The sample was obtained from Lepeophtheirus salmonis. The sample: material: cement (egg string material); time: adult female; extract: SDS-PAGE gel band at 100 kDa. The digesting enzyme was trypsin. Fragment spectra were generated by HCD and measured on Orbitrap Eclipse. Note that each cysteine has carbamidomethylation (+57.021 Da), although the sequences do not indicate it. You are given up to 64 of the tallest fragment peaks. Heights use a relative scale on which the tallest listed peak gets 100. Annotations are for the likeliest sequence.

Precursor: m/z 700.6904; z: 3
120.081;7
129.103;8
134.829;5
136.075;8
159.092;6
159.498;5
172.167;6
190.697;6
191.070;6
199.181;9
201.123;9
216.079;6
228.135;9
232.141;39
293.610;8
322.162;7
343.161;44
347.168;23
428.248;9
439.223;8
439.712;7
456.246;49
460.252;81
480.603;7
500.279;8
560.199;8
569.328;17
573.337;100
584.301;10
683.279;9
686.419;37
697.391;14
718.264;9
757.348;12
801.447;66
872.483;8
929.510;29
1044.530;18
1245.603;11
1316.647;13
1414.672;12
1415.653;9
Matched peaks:
y5 573.34
y4 460.25
y7 801.45
b4 456.25
b3 343.16
y2 232.14
y6 686.42
y9 929.51
y3 347.17
y10 1044.53
b5 569.33
b6 697.39
y13 1316.65
y12 1245.60
a4 428.25
b2 228.14
y8 872.48
b4-NH3 439.22
Peptide: INDLIQSASNDGADIILDGR - 0.99
Explained intensity: 75%
Bond coverage: 16 of 19
Neutral mass: 2099.049 Da